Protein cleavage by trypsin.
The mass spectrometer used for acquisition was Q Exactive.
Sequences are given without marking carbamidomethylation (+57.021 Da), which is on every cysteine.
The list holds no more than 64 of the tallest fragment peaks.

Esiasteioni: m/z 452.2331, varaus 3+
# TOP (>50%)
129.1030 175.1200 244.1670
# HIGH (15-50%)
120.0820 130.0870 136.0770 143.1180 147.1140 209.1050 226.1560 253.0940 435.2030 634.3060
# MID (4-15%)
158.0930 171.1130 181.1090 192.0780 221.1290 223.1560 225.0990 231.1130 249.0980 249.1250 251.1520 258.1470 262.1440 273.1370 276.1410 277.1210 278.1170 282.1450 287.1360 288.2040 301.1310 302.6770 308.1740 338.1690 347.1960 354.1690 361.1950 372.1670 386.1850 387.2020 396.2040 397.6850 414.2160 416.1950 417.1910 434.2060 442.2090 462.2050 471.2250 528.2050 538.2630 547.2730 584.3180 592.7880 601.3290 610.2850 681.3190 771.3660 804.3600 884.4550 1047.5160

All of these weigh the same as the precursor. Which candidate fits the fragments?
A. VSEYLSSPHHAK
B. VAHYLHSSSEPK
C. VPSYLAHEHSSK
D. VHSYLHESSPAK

Choice B, VAHYLHSSSEPK. Matched b and y ion counts: 1 for A, 13 for B, 1 for C and 1 for D.

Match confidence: very high, 99%
Assignments: 244.1670 = y2, 129.1030 = y1-18, 147.1140 = y1, 136.0770 = imm(Y), 634.3060 = y6, 130.0870 = y1-17, 143.1180 = a2, 226.1560 = y2-18, 372.1670 = int AHY, 308.1740 = b3, 547.2730 = y5, 771.3660 = y7, 884.4550 = y8, 414.2160 = int HYL, 1047.5160 = y9, 171.1130 = b2, 361.1950 = b6^2+, 386.1850 = y7^2+, 592.7880 = y10^2+, 584.3180 = b5